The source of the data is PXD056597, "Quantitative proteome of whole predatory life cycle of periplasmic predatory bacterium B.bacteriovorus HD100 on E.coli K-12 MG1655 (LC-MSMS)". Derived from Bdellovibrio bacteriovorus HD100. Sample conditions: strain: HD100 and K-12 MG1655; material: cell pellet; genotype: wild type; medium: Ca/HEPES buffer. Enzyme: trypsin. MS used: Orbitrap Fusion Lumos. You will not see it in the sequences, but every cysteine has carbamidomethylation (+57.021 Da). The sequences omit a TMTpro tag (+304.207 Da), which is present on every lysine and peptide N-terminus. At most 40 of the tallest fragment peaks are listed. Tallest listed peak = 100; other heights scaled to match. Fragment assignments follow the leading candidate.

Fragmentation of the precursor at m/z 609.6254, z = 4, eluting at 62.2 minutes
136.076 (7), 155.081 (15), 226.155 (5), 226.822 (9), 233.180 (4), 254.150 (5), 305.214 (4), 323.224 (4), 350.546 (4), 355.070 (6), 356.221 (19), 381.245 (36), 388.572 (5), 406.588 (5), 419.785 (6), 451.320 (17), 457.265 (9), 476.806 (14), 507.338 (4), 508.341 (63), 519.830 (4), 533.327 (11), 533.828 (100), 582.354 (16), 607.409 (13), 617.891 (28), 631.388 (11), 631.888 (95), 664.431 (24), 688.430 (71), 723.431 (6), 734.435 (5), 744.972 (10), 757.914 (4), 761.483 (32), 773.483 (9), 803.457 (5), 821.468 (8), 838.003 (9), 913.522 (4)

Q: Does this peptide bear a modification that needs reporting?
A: Nope.

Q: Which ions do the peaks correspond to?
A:
mz,ion
451.320,y1 +K
508.341,y2 +G
607.409,y3 +V
664.431,y4 +G
761.483,y5 +P
381.245,y5^2+
419.785,b2^2+ +TK
476.806,b3^2+ +N
533.828,b4^2+ +N
582.354,b5^2+ +P
631.888,b6^2+ +V
688.430,b7^2+ +L
744.972,b8^2+ +I
773.483,b9^2+ +G
838.003,b10^2+ +E
155.081,internal-PG
254.150,internal-PGV
305.214,cleaved tag

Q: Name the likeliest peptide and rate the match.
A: TKNNPVLIGEPGVGK
Est. probability: 99%

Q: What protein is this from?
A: Chaperone protein ClpB (clpB, Q6MIV0), residues 194 to 208.

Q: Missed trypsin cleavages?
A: Yes, 1; the enzyme did not cut after K2.

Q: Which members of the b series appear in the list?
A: b2, b3, b4, b5, b6, b7, b8, b9 and b10.